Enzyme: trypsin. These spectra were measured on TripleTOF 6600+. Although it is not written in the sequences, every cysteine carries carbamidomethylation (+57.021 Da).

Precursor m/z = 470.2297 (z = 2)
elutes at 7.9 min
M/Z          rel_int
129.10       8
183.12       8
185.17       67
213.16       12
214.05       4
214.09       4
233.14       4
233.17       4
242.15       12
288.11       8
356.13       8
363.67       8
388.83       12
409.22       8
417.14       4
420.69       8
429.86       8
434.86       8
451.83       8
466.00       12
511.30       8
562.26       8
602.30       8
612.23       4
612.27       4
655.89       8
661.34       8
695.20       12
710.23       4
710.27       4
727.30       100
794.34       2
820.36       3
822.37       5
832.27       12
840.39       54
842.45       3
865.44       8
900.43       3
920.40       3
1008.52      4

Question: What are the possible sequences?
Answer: VLDENHNV (confident)

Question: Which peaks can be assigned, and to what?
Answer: a2 = 185.17, b2 = 213.16, y7^2 = 420.69, y5 = 612.27, y6-NH3 = 710.27, y6 = 727.30, b7 = 822.37, y7 = 840.39

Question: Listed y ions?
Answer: y5, y6 and y7.

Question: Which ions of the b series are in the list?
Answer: b2 and b7.

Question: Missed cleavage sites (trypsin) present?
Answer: There are none.

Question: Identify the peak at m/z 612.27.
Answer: m/z 612.27 is assigned as y5, that is, the last 5 residues (ENHNV), charge 1+.